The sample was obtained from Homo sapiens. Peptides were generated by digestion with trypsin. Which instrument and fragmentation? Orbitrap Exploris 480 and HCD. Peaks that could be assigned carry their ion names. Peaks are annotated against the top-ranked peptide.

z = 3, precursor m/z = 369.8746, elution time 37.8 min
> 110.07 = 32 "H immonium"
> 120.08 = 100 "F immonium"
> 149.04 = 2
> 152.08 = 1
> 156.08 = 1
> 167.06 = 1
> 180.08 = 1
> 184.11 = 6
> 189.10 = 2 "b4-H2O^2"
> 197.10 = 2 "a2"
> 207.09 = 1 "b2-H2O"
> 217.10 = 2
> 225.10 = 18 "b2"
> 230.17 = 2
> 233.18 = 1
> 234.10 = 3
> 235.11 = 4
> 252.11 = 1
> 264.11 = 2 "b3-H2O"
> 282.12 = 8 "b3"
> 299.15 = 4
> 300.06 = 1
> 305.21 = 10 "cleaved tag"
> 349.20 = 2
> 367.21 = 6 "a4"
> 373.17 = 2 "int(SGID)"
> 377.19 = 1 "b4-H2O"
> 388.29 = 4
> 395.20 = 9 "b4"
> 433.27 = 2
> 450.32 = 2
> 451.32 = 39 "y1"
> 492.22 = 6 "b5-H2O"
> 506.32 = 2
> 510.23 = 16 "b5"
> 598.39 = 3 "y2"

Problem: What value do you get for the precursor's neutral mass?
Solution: M = (m/z − 1.00728) × 3 = 1106.602 Da.

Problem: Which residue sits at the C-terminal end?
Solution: Lysine (K).

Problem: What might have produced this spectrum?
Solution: HSGIDFK(+304.21)
Est. probability: 98%
Competing matches: -

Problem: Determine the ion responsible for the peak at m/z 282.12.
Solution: What appears at m/z 282.12 is b3, namely the first 3 residues (HSG), charge 1+.